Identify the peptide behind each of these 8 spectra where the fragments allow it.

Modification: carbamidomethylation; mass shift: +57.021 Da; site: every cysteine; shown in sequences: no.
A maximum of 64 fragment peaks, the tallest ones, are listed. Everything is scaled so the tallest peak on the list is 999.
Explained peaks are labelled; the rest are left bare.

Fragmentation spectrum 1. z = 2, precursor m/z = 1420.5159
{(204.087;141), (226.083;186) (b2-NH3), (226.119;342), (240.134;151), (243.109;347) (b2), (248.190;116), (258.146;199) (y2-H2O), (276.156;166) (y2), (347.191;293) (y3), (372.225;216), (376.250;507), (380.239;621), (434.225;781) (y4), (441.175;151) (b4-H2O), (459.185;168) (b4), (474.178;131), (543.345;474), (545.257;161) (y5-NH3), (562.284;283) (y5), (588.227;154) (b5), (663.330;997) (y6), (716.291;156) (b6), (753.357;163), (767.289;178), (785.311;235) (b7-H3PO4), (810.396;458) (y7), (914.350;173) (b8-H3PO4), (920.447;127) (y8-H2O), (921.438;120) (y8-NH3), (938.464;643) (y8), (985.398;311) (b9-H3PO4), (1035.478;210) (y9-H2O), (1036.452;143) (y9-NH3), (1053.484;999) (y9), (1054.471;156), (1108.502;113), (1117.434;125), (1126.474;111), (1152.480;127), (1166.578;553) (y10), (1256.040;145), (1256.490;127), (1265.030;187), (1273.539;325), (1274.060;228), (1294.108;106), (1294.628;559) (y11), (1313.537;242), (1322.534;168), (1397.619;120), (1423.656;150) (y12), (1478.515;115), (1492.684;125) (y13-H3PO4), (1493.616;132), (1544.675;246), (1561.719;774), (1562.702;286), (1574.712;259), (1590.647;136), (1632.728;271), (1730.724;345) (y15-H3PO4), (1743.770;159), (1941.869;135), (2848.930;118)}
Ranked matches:
  NQSEEQS[Phospho]EAS[Phospho]S[Phospho]EQLDQFTQSAEK - 0.98
Error: +0.9 ppm | Intensity explained: 54% | Species: Homo sapiens

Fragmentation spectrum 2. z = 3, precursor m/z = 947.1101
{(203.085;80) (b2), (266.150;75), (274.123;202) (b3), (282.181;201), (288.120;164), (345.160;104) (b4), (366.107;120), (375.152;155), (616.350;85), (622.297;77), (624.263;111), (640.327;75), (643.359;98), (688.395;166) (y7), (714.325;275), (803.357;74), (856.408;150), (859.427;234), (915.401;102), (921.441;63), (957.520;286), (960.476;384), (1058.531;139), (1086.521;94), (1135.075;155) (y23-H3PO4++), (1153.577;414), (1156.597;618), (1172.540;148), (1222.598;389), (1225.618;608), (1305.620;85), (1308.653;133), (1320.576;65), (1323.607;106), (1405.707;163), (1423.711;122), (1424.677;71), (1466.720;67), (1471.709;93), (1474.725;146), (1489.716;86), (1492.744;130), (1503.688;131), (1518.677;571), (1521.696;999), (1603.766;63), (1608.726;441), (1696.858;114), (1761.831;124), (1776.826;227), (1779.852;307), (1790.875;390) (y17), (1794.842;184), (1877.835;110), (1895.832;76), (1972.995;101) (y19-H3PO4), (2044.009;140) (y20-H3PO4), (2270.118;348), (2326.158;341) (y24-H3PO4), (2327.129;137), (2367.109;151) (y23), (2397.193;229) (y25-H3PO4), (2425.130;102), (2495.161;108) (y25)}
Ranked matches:
  MAAAAGPGAALS[Phospho]PR[Label:13C(6)]PCDSDPATPGAQSPK[Label:2H(4)] - 0.75
  MAAAAGPGAALSPR[Label:13C(6)]PCDS[Phospho]DPATPGAQSPK[Label:2H(4)] - 0.10
Species: Homo sapiens

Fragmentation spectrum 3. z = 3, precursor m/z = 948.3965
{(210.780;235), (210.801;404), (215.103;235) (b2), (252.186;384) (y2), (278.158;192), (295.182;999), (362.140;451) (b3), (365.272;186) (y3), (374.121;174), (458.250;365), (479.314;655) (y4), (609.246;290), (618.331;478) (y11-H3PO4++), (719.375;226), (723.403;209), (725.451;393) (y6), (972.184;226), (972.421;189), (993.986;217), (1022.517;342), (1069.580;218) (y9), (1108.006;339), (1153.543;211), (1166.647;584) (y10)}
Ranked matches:
  DVM[Oxidation]SDETNNEETES[Phospho]PSQEFVNITK[Label:2H(4)] - 0.80
  DVM[Oxidation]SDETNNEET[Phospho]ESPSQEFVNITK[Label:2H(4)] - 0.05
Species: Homo sapiens

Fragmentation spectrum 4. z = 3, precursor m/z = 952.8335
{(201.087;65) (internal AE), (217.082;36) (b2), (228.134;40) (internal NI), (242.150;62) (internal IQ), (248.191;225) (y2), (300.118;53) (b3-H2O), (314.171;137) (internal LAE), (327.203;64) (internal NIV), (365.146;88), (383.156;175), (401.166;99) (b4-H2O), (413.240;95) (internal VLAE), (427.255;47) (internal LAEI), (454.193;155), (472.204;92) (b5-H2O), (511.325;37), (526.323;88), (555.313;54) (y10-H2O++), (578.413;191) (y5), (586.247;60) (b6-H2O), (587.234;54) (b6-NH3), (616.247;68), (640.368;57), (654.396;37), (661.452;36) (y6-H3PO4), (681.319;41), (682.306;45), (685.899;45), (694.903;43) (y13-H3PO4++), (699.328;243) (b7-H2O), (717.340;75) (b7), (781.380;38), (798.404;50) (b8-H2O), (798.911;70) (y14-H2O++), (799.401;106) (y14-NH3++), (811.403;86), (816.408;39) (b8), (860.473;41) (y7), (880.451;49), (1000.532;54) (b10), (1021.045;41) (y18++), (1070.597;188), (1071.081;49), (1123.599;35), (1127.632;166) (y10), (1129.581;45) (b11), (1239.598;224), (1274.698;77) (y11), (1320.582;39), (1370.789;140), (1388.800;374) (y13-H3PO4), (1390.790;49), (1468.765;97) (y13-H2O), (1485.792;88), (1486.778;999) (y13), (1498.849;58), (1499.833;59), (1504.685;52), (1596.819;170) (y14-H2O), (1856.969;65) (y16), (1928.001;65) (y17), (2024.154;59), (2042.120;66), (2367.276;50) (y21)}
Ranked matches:
  ESTTANIVLAEIQPDFGPLTT[Phospho]PTK[Label:2H(4)]PK[Label:2H(4)] - 0.85
  ESTTANIVLAEIQPDFGPLT[Phospho]TPTK[Label:2H(4)]PK[Label:2H(4)] - 0.15
Error: -0.8 ppm | Intensity explained: 67% | Species: Homo sapiens

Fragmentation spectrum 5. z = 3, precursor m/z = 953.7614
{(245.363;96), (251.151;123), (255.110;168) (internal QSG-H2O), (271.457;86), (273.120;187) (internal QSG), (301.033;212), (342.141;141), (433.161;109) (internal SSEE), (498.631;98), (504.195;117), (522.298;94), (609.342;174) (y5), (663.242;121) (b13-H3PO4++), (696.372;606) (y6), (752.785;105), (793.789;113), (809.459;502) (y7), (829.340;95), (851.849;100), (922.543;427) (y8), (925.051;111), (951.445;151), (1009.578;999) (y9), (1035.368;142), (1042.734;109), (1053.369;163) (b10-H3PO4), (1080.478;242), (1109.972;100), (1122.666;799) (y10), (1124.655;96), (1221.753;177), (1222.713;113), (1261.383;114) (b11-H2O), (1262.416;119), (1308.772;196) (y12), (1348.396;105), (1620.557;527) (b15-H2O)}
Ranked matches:
  EDDDGDHS[Phospho]SLQSGQSVISLLSSEELK[Label:2H(4)] - 0.35
  EDDDGDHSS[Phospho]LQSGQSVISLLSSEELK[Label:2H(4)] - 0.30
  EDDDGDHSSLQS[Phospho]GQSVISLLSSEELK[Label:2H(4)] - 0.25
Species: Homo sapiens

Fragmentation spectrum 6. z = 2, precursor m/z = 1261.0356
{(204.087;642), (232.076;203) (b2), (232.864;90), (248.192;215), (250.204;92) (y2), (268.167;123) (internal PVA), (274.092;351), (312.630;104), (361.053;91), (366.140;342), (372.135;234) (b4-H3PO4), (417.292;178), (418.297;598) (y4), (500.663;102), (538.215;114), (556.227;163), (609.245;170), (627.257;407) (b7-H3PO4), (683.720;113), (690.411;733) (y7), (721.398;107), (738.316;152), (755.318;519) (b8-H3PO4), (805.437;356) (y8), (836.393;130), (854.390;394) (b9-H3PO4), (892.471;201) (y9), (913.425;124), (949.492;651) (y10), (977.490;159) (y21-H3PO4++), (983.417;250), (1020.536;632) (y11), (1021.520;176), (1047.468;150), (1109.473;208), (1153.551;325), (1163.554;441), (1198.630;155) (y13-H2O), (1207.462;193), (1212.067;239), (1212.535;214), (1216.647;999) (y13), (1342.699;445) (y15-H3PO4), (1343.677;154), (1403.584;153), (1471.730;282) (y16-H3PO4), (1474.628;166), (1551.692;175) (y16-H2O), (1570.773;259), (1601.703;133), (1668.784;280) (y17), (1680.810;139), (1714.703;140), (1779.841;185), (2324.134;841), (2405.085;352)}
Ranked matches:
  ACAS[Phospho]PSAQVEGS[Phospho]PVAGSDGSQPAVK[Label:2H(4)] - 0.95
Error: +0.9 ppm | Intensity explained: 49% | Species: Homo sapiens

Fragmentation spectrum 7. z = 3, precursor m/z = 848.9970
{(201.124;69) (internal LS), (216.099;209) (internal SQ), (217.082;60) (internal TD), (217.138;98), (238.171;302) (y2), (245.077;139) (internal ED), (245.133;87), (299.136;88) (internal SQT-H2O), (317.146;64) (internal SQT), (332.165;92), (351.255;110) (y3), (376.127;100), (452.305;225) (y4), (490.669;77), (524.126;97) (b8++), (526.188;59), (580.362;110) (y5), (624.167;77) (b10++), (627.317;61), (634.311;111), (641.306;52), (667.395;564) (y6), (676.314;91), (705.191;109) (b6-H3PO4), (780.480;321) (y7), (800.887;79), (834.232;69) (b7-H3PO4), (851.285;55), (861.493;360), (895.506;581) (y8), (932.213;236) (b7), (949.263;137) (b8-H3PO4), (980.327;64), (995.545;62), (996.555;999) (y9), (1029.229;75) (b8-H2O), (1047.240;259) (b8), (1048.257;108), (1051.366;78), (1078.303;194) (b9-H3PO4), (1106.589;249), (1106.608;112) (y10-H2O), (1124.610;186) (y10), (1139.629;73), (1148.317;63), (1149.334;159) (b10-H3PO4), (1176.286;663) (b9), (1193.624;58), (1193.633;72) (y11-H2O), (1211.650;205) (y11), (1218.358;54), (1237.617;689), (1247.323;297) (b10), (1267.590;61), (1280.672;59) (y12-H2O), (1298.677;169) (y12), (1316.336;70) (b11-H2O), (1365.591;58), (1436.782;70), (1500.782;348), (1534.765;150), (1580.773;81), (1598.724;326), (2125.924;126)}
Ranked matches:
  DSHS[Phospho]S[Phospho]EEDEASSQTDLSQTISK[Label:2H(4)] - 0.40
  DS[Phospho]HSS[Phospho]EEDEASSQTDLSQTISK[Label:2H(4)] - 0.30
  DS[Phospho]HS[Phospho]SEEDEASSQTDLSQTISK[Label:2H(4)] - 0.25
Species: Homo sapiens

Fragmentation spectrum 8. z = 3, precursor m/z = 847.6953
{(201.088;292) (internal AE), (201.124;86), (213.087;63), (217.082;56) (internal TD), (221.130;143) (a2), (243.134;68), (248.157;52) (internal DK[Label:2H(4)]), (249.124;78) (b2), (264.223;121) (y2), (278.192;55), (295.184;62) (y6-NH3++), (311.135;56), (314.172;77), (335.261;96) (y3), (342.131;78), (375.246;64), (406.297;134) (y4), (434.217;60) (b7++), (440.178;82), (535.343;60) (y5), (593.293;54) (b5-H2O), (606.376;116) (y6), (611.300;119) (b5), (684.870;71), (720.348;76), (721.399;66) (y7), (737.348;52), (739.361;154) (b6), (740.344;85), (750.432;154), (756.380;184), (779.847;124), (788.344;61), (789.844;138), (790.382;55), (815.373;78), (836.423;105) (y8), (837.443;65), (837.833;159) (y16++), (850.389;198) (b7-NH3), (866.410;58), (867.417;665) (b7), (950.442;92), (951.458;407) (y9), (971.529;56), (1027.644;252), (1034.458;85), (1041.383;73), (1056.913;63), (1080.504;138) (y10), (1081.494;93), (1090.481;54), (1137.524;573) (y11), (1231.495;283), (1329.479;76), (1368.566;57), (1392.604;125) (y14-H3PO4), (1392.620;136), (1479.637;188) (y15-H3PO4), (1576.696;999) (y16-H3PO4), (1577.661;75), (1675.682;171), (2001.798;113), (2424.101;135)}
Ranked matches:
  FTDK[Label:2H(4)]DQQPSGS[Phospho]EGEDDDAEAALK[Label:2H(4)] - 0.80
  FTDK[Label:2H(4)]DQQPS[Phospho]GSEGEDDDAEAALK[Label:2H(4)] - 0.20
Species: Homo sapiens

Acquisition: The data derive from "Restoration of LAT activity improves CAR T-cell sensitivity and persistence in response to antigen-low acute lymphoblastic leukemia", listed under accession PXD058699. organism=Homo sapiens. Enzyme used for proteolysis: trypsin. MS used: Q Exactive HF-X. Processing: isotope clusters collapsed and converted to charge 1; other peaks left as measured.